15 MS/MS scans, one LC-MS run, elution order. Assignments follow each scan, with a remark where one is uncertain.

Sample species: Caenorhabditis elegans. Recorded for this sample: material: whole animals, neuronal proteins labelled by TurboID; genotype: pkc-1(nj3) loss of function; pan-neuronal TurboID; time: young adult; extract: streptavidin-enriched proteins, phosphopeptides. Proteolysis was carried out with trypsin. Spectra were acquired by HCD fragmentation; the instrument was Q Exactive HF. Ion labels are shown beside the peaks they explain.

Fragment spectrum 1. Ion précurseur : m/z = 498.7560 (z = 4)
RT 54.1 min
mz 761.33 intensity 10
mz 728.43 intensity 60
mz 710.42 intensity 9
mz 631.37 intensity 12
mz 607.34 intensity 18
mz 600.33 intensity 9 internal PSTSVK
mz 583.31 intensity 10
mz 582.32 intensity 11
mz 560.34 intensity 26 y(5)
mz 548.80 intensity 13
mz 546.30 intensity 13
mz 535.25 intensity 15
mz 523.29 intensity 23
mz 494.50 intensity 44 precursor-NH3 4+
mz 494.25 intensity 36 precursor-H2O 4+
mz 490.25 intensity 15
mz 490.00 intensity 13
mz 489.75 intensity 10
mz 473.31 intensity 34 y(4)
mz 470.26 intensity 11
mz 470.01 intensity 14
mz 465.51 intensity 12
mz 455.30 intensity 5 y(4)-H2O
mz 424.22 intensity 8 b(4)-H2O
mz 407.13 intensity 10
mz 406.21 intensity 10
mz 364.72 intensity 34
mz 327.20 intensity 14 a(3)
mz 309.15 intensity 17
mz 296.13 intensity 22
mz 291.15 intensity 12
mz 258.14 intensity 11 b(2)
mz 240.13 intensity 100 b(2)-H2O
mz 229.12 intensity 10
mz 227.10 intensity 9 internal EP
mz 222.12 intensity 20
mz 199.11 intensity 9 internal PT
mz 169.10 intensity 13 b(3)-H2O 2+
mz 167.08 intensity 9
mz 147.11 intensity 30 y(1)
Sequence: KEPSTSVKPVS[Phospho]DPSPTKK
Reliability: 0.20
Close rivals: KEPS[Phospho]TSVKPVSDPSPTKK (confidence 0.10); KEPSTS[Phospho]VKPVSDPSPTKK (confidence 0.10); KEPSTSVKPVSDPS[Phospho]PTKK (confidence 0.10); something else (confidence 0.50)
Same sequence; the site is what is uncertain.

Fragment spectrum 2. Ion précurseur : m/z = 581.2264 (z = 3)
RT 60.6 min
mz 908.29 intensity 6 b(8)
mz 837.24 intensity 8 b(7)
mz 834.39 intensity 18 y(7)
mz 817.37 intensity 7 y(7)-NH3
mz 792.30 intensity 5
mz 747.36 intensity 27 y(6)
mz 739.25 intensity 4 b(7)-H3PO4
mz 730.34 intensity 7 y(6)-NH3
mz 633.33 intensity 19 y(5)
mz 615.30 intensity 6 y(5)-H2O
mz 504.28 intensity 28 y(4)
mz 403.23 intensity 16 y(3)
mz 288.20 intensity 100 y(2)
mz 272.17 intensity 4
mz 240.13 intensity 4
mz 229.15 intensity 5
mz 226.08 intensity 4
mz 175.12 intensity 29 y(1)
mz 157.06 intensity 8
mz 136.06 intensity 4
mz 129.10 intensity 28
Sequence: DSS[Phospho]HDTNASNETDIR
Reliability: 0.55
Close rivals: DS[Phospho]SHDTNASNETDIR (confidence 0.25); DSSHDT[Phospho]NASNETDIR (confidence 0.15)
Same sequence; the site is what is uncertain.
From protein: Macoilin (maco-1, P91193)

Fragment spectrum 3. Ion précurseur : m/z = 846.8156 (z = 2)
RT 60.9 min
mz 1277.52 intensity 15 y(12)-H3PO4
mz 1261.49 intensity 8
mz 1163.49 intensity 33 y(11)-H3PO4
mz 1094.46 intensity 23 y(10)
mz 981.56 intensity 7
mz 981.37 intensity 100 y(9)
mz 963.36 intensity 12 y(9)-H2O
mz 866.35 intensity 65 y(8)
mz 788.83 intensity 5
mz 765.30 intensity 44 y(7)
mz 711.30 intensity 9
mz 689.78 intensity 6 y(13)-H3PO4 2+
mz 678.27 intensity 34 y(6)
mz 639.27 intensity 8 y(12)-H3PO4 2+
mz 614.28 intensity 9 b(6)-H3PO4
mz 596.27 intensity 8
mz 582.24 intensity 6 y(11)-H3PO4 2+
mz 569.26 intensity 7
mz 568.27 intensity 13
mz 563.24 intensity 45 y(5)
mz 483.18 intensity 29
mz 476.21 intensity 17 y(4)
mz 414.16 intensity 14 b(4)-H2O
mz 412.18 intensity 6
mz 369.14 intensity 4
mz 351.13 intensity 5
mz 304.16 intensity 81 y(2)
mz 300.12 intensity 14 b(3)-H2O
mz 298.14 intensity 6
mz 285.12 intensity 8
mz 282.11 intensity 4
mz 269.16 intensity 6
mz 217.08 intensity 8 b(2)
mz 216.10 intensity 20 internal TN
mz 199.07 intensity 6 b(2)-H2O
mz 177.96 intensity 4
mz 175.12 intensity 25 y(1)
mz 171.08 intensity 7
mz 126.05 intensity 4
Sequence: ESTNS[Phospho]LDTSDSGDER
Reliability: 0.99
From protein: Lethal giant larvae homologue 2 domain-containing protein (tom-1, A0A0K3ATN9)

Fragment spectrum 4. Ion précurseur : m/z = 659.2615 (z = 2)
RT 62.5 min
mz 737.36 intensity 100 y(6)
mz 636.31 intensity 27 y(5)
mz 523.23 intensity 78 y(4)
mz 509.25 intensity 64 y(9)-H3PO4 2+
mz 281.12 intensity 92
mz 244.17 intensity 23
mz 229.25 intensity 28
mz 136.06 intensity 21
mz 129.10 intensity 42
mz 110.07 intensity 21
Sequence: SDS[Phospho]PNTISTC[Carbamidomethyl]R
Reliability: 0.80
Close rivals: S[Phospho]DSPNTISTC[Carbamidomethyl]R (confidence 0.05)
Same sequence; the site is what is uncertain.
From protein: Fibronectin type-III domain-containing protein (C53A5.13, O62118)

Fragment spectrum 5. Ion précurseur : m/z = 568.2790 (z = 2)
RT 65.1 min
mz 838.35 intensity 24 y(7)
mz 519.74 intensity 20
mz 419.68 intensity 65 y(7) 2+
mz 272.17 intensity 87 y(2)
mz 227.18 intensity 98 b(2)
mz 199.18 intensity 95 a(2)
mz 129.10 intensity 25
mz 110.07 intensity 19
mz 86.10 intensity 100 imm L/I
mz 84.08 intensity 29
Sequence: ILAPTSNS[Phospho]PR
Reliability: 0.80
Close rivals: ILAPTS[Phospho]NSPR (confidence 0.05); something else (confidence 0.15)
Same sequence; the site is what is uncertain.
From protein: CCR4-NOT transcription complex subunit 4 (ntl-4, W6RTE4)

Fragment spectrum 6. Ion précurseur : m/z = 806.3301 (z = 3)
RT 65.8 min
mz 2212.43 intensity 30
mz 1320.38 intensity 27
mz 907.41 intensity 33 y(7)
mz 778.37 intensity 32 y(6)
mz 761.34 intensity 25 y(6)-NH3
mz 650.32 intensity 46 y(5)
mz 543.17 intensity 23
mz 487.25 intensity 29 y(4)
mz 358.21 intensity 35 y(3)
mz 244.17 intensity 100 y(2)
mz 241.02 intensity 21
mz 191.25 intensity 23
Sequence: KAVEVNNDS[Phospho]DDNEEQYENPK
Reliability: 0.90
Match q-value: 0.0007
From protein: Serine/threonine-protein kinase VRK1 (vrk-1, Q19848)

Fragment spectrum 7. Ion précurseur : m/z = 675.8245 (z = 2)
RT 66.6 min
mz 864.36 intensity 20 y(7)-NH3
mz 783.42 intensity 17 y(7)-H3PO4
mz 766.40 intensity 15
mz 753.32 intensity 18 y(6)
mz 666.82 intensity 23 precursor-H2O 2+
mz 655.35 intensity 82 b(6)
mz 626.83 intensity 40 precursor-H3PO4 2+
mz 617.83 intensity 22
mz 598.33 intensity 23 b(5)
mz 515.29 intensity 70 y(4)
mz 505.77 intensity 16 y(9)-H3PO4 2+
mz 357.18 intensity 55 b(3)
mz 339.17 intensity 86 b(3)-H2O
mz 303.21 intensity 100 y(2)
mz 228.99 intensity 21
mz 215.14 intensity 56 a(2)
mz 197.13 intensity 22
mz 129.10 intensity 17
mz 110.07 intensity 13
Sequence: EINLQGT[Phospho]PDKR
Reliability: 0.99
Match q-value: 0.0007
From protein: Progestin and adipoQ receptor-like protein 1 (paqr-1, Q94177)

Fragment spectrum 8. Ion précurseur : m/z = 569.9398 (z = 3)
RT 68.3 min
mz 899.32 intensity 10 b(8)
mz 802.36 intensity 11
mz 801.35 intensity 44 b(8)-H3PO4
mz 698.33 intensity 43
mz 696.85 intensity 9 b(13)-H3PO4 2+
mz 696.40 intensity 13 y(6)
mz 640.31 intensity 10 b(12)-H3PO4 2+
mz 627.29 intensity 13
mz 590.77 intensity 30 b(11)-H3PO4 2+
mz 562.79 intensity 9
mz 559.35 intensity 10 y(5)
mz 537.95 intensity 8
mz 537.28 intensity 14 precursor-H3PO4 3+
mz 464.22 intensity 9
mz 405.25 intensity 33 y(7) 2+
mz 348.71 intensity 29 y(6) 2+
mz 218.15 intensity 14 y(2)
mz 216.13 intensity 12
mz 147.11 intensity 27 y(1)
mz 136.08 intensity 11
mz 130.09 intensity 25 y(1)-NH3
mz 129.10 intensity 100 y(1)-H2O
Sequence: SRSQS[Phospho]TGDIHEVIAK
Reliability: 0.30
Close rivals: SRS[Phospho]QSTGDIHEVIAK (confidence 0.30); S[Phospho]RSQSTGDIHEVIAK (confidence 0.20); SRSQST[Phospho]GDIHEVIAK (confidence 0.15)
Same sequence; the site is what is uncertain.
From protein: RICTOR_N domain-containing protein (rict-1, G5EFN2)

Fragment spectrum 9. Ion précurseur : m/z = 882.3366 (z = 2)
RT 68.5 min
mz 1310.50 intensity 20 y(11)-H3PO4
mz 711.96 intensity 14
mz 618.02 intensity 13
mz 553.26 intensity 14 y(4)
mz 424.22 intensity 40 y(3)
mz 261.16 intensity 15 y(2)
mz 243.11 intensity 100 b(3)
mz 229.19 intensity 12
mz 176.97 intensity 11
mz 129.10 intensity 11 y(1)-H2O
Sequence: GGQIDES[Phospho]DEEAEYNK
Reliability: 0.90
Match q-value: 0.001
From protein: Protein KRI1 homolog (CELE_F54C9.9, Q20760)

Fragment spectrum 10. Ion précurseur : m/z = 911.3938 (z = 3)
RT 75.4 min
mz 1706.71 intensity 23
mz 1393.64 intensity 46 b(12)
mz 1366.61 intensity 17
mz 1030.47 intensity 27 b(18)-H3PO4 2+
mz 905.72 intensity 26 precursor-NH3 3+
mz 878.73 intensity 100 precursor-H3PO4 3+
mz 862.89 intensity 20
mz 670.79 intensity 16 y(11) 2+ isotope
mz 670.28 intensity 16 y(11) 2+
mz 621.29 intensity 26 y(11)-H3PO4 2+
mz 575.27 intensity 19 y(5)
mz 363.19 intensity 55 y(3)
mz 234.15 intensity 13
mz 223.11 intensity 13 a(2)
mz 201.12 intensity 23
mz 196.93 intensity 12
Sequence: YSNLDDRTELGEPTDQRS[Phospho]PDSEK
Reliability: 0.55
Close rivals: YSNLDDRTELGEPT[Phospho]DQRSPDSEK (confidence 0.05); something else (confidence 0.40)
Same sequence; the site is what is uncertain.

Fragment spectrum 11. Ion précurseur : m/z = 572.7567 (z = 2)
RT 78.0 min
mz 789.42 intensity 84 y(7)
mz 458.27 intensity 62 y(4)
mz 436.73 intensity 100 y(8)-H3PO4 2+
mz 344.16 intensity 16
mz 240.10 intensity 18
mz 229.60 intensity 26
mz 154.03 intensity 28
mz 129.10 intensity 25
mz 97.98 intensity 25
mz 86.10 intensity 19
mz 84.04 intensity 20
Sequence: SST[Phospho]PSFPVSR
Reliability: 0.80
Close rivals: S[Phospho]STPSFPVSR (confidence 0.05); something else (confidence 0.15)
Same sequence; the site is what is uncertain.
From protein: Tensin homolog (tns-1, H2L045)

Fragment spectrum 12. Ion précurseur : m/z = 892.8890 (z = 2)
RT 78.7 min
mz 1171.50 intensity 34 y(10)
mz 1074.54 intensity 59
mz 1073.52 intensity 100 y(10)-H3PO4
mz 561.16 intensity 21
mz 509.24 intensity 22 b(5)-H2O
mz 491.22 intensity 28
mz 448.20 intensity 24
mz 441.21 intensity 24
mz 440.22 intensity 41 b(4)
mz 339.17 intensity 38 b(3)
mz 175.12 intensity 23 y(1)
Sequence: [Gln->pyro-Glu]-QLNTSSPSTSSQS[Phospho]LER
Reliability: 0.20
Close rivals: [Gln->pyro-Glu]-QLNTSSPSTS[Phospho]SQSLER (confidence 0.20); [Gln->pyro-Glu]-QLNTSSPSTSS[Phospho]QSLER (confidence 0.20); [Gln->pyro-Glu]-QLNTSSPS[Phospho]TSSQSLER (confidence 0.15); something else (confidence 0.25)
Same sequence; the site is what is uncertain.

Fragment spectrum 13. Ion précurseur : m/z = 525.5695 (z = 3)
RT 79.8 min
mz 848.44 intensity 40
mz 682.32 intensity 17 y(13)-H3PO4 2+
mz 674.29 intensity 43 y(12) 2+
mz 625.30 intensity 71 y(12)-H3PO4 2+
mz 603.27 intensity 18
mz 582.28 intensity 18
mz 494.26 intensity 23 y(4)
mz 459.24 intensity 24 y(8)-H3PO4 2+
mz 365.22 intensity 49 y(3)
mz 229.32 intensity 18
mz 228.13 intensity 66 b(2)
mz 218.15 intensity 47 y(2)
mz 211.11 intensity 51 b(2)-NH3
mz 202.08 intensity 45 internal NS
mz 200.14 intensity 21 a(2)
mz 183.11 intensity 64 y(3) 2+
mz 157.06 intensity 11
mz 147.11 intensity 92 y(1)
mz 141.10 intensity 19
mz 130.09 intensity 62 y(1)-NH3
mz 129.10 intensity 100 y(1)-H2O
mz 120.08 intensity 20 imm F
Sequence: INSGGMS[Phospho]PEKEFAK
Reliability: 0.98
From protein: AO13 ankyrin (unc-44, Q17343)

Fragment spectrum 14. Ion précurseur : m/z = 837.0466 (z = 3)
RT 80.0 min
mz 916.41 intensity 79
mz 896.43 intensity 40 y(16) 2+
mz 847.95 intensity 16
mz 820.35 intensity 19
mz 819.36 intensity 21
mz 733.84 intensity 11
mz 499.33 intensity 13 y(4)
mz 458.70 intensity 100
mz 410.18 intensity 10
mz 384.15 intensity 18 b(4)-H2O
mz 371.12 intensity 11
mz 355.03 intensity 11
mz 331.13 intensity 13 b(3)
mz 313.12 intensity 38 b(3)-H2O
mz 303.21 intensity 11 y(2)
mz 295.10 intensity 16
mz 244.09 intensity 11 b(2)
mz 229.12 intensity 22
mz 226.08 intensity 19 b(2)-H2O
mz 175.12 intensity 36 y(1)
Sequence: ENSANDSPANTNDVDIVSS[Phospho]PVKR
Reliability: 0.60
Close rivals: ENSANDSPANTNDVDIVS[Phospho]SPVKR (confidence 0.25); something else (confidence 0.15)
Same sequence; the site is what is uncertain.
From protein: High mobility group protein hmg-12 (hmg-12, G5EDQ2)

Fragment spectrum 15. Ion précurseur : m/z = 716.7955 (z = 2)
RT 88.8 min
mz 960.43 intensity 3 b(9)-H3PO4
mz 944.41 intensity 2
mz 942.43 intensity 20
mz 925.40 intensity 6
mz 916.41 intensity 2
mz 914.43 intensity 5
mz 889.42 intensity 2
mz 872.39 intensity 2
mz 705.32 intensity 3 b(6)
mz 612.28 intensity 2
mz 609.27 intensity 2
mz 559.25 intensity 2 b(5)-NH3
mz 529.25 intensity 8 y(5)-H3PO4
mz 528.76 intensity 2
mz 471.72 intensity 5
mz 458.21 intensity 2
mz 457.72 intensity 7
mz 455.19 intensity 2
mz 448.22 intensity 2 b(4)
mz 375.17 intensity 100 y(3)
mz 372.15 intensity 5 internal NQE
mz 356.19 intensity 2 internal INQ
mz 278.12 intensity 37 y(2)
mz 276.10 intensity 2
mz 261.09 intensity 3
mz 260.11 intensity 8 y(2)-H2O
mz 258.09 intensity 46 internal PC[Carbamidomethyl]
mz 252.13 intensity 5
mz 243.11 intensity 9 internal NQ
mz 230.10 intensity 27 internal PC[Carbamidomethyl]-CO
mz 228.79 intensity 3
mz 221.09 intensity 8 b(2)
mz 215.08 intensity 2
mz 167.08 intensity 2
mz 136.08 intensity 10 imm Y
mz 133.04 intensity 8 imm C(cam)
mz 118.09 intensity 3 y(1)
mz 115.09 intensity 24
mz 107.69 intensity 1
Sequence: YGINQETT[Phospho]APC[Carbamidomethyl]V
Reliability: 0.70
Close rivals: YGINQET[Phospho]TAPC[Carbamidomethyl]V (confidence 0.25)
Same sequence; the site is what is uncertain.
From protein: Caveolin-1 (cav-1, Q94051)